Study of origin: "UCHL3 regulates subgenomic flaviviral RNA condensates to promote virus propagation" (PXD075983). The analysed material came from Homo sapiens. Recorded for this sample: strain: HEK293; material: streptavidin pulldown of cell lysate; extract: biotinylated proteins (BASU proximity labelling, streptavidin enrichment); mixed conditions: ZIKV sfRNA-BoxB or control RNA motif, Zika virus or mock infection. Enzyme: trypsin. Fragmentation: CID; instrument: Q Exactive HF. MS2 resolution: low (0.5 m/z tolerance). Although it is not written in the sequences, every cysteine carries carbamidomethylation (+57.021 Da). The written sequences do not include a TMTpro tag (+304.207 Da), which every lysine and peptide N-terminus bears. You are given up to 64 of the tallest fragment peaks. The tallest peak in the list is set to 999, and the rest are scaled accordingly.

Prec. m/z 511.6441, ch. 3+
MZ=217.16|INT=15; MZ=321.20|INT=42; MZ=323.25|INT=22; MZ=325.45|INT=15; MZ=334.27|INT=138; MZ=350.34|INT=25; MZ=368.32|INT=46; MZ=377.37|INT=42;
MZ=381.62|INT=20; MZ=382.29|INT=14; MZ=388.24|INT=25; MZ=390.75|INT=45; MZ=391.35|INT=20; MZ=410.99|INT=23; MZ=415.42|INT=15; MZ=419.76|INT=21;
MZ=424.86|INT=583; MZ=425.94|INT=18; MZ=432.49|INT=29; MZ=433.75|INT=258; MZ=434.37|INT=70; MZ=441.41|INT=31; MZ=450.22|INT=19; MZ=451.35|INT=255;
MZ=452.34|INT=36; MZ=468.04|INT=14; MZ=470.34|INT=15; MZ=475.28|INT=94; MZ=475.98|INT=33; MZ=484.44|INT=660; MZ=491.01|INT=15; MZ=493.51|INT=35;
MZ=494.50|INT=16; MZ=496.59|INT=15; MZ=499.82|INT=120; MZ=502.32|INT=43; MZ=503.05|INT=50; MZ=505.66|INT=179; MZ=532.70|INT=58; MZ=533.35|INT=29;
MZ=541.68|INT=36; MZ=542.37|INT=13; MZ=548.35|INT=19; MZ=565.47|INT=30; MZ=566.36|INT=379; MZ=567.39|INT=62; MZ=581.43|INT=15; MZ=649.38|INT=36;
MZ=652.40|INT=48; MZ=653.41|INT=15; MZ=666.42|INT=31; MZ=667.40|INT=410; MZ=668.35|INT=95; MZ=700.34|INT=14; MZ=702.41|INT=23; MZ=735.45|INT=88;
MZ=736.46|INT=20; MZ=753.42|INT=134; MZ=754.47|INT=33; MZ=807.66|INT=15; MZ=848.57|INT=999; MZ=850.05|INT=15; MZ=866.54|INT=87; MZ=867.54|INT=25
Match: YIATITDK, confident, 99%
Modified residues: only the fixed ones | Elemental formula: C58[13C]14H119N11[15N]4O20 | Calculated monoisotopic mass: 1531.9107 Da | Precursor mass error: -0.1 ppm | Intensity explained: 81% | Bonds covered: 5 of 7 | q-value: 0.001 | Residues whose order the peaks leave open: Y1-A3
Fragment matches: y1 at 451.35, y2 at 566.36, y3 at 667.40, y3^2 at 334.27, y4^2 at 390.75, y5^2 at 441.41, b3 at 652.40, b4 at 753.42, b4^2 at 377.37, b5 at 866.54, b5^2 at 433.75, b6^2 at 484.44, y3-H2O at 649.38, b4-H2O at 735.45, b5-H2O at 848.57, b5-H2O^2 at 424.86, b6-H2O^2 at 475.28, precursor-H2O^3 at 505.66, y1 isotope at 452.34, y2 isotope at 567.39, b3 isotope at 653.41, y3 isotope at 668.35, b4-H2O isotope at 736.46, b4 isotope at 754.47, b5 isotope at 867.54